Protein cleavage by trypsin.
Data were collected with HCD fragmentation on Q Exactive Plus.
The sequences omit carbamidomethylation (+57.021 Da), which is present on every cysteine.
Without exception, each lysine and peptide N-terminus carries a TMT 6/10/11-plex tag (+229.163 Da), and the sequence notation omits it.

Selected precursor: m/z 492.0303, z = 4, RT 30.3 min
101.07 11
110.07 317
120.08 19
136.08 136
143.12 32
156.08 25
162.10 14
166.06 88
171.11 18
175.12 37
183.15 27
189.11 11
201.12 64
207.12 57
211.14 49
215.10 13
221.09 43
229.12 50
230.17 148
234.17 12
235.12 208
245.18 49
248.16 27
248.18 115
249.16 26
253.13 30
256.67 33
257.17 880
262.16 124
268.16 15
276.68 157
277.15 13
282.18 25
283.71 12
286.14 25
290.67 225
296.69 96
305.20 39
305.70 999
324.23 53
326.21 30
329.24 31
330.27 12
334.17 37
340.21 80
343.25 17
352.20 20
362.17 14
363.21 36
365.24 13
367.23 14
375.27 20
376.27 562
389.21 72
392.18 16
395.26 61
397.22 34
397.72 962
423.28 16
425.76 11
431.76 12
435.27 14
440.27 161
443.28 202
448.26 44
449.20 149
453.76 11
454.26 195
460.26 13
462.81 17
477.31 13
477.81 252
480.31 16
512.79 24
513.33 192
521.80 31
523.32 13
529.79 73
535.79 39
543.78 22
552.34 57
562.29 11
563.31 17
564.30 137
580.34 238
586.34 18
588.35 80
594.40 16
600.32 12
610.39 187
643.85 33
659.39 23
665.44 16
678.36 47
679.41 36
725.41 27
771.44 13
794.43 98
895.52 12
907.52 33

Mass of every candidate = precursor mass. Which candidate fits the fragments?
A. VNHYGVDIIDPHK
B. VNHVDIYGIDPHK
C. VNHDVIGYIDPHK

B. Matched b and y ions by option: 13 for A, 25 for B and 19 for C.

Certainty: very high, 99%
Assignments: 110.07 (immonium H) | 136.08 (immonium Y) | 143.12 (int. GI-CO) | 171.11 (int. GI) | 201.12 (int. DI-CO) | 207.12 (int. PH-CO) | 215.10 (int. VD) | 221.09 (int. YG) | 229.12 (int. DI) | 230.17 (whole tag) | 235.12 (int. PH) | 249.16 (int. IY-CO) | 257.17 (y(2) 2+) | 277.15 (int. IY) | 286.14 (int. GID) | 290.67 (b(3) 2+) | 305.70 (y(3) 2+) | 329.24 (b(1)) | 334.17 (int. IYG) | 340.21 (b(4) 2+) | 363.21 (y(4) 2+) | 376.27 (y(1)) | 389.21 (b(5)-NH3 2+) | 392.18 (int. DIY) | 397.72 (b(5) 2+) | 443.28 (b(2)) | 448.26 (y(6) 2+) | 449.20 (int. DIYG) | 454.26 (b(6) 2+) | 513.33 (y(2)) | 529.79 (y(7) 2+) | 535.79 (b(7) 2+) | 552.34 (a(3)) | 563.31 (b(3)-NH3) | 564.30 (b(8) 2+) | 580.34 (b(3)) | 586.34 (y(8) 2+) | 610.39 (y(3)) | 643.85 (y(9) 2+) | 678.36 (b(10) 2+) | 679.41 (b(4)) | 725.41 (y(4)) | 794.43 (b(5)) | 895.52 (y(6)) | 907.52 (b(6))